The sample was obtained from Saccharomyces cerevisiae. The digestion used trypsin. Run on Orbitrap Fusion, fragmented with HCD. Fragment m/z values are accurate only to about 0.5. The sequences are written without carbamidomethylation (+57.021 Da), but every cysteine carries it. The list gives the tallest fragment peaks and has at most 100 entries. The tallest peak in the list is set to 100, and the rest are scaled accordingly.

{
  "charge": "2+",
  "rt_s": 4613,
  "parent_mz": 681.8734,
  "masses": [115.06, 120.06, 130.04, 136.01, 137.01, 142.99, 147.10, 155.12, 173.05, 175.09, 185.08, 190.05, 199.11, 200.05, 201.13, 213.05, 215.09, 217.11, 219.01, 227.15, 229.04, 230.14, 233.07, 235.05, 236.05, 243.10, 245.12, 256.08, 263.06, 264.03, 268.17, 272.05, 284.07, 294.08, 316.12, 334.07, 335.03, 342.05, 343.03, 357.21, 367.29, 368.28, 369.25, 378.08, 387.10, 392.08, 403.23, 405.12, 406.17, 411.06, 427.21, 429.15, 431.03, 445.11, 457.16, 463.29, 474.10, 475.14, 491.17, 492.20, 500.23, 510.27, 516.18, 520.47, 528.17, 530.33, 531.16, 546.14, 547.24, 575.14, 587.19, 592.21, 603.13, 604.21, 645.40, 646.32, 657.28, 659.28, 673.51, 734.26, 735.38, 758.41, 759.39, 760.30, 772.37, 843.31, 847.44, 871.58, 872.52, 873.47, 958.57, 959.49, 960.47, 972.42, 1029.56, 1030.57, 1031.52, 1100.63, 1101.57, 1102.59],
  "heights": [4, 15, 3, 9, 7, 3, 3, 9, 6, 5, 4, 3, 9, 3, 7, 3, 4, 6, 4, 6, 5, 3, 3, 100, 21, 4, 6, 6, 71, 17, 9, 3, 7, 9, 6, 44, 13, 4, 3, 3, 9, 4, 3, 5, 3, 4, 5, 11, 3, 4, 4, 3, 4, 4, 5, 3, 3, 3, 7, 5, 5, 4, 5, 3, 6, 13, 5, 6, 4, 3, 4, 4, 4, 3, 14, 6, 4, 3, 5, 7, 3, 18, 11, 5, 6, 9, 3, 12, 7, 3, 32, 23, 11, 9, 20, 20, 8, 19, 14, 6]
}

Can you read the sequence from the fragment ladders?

Precursor (2+) at m/z 681.8734: neutral mass 1361.732 Da.

y ladder from the C-terminus, baseline water + proton = 19.018:
y 155.12: +136.10 = a gap (residues unknown)
y 268.17: +113.05 = L/I
y 367.29: +99.12 = V
y 530.33: +163.04 = Y
y 645.40: +115.07 = D
y 758.41: +113.01 = L/I
y 871.58: +113.17 = L/I
y 958.57: +86.99 = S
y 1029.56: +70.99 = A
y 1100.63: +71.07 = A
The gap from the last y ion to the whole peptide (MH+) is 262.11, which corresponds to maybe D + F, or D + M(+15.99), or M + M, or V + Y; order not shown

In the b series, reading runs from the N-terminus and begins at a proton (1.007):
b2 263.06: +262.05 = maybe D + F, or D + M(+15.99), or M + M, or V + Y; order not shown
b3 334.07: +71.01 = A
b4 405.12: +71.05 = A
b5 492.20: +87.08 = S

Together the steps give <gap 262.05>AASLLDYVL<gap 136.10>, with each open stretch written as its mass. Read L as L or I.

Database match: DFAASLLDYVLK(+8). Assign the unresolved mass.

262.05 Da is DF, whose residues add up to 262.095.
136.10 Da is K(+8), whose residues add up to 136.109.
Calculated mass 1361.732 Da; observed 1361.732 Da.

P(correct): 99%
Marked peaks:
  120.06 immonium F
  136.01 immonium Y
  155.12 y1
  235.05 a2
  245.12 b2-H2O
  263.06 b2
  268.17 y2
  316.12 b3-H2O
  334.07 b3
  367.29 y3
  387.10 b4-H2O
  405.12 b4
  406.17 b4 M+1
  474.10 b5-H2O
  492.20 b5
  530.33 y4
  531.16 y4 M+1
  587.19 b6-H2O
  645.40 y5
  646.32 y5 M+1
  758.41 y6
  759.39 y6 M+1
  871.58 y7
  872.52 y7 M+1
  958.57 y8
  959.49 y8 M+1
  1029.56 y9
  1100.63 y10
  1101.57 y10 M+1